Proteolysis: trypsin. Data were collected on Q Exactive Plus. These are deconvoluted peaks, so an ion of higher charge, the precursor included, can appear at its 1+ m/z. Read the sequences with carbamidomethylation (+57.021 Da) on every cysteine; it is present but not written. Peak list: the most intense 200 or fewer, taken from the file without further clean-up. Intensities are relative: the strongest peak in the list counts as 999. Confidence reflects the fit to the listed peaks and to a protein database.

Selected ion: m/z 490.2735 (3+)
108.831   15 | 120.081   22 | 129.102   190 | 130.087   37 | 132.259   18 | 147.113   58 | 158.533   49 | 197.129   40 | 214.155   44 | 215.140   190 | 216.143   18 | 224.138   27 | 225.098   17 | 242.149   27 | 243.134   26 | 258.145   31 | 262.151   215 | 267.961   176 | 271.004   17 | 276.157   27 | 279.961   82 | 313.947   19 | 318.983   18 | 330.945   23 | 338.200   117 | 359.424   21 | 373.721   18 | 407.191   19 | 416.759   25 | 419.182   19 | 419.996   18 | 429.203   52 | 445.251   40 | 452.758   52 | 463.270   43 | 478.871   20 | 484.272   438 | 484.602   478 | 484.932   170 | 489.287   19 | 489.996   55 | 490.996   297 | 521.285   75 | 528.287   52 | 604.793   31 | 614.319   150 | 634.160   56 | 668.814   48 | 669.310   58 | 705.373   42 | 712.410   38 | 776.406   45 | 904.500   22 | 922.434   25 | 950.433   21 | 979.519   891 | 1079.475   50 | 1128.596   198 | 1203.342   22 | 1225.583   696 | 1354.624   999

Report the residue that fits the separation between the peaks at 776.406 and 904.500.
Between the peaks lies a gap of 128.094, matching lysine (K), for which the residue mass is 128.095.

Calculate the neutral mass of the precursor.
1467.799 Da, found by subtracting 1.00728 from the m/z and multiplying the difference by 3.

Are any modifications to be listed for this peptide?
Affirmative: oxidation on M9.

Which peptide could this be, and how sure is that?
1. QLVSHKAIM[Oxidation]VNGR - 99%

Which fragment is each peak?
484.602 [precursor-NH3+++], 484.272 [precursor-H2O+++], 1128.596 [y(10)+], 484.932 [precursor-NH3+++ isotope], 338.200 [b(6)-H2O++], 521.285 [y(9)++], 452.758 [y(8)++], 528.287 [y(5)-CH4SO+], 776.406 [y(7)+], 214.155 [a(2)+], 705.373 [y(6)+], 445.251 [y(4)+], 712.410 [y(7)-CH4SO+], 224.138 [b(2)-H2O+], 242.149 [b(2)+], 904.500 [y(8)+], 489.287 [y(9)-CH4SO++], 373.721 [b(7)-H2O++]

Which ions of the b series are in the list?
b2.

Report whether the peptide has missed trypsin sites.
No cut occurred after K6, so the count is 1.

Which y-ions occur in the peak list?
y4, y6, y7, y8, y9 and y10.

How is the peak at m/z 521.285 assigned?
m/z 521.285 represents y(9)++, namely the last 9 residues (HKAIMVNGR), charge 2+.